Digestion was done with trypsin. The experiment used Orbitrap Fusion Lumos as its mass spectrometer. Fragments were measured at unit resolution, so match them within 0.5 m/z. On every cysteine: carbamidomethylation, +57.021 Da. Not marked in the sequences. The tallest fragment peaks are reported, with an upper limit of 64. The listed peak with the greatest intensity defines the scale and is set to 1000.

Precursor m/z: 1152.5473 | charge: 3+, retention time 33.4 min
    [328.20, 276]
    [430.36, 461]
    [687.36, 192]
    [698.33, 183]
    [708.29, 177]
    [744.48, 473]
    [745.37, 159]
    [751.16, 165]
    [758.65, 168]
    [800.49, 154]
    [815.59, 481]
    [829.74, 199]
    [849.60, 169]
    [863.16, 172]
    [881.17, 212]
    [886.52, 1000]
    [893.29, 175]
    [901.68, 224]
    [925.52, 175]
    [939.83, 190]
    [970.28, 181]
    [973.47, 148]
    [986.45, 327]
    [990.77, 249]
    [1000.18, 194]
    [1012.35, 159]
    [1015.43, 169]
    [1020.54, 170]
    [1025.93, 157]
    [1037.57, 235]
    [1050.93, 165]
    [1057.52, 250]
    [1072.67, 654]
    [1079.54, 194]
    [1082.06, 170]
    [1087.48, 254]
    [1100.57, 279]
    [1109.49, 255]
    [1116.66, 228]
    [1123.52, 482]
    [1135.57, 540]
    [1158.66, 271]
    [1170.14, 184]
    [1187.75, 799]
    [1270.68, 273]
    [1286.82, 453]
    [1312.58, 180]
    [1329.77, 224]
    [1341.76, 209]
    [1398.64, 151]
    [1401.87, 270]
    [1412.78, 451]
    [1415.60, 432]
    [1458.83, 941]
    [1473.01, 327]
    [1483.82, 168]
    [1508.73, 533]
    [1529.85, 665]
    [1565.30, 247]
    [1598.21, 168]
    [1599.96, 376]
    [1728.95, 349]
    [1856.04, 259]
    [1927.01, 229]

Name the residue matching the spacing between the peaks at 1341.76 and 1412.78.
With a residue mass of 71.04, alanine (A) matches the gap of 71.02.

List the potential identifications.
AQQIADTAGEREAAADEGAAAGDVDSVAAGAADIAAR
Probability correct: 0.99

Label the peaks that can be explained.
886.52 [y10], 1458.83 [y16], 1187.75 [y13], 1529.85 [y17], 1072.67 [y12], 815.59 [y9], 744.48 [y8], 430.36 [y4], 1286.82 [y14], 1412.78 [b14], 1415.60 [y31++], 1728.95 [y20], 1473.01 [y32++], 328.20 [b3], 1270.68 [b12], 1401.87 [y15], 1856.04 [b19], 990.77 [b21-H2O++], 1927.01 [b20], 1341.76 [b13], 687.36 [y7], 893.29 [b18++], 1483.82 [b15], 745.37 [y8 M+1]

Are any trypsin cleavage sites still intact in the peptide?
1: after R11.

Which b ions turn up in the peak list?
b3, b12, b13, b14, b15, b18, b19 and b20.

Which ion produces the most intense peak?
Peak at m/z 886.52, assigned y10: the last 10 residues (AAGAADIAAR), charge 1+.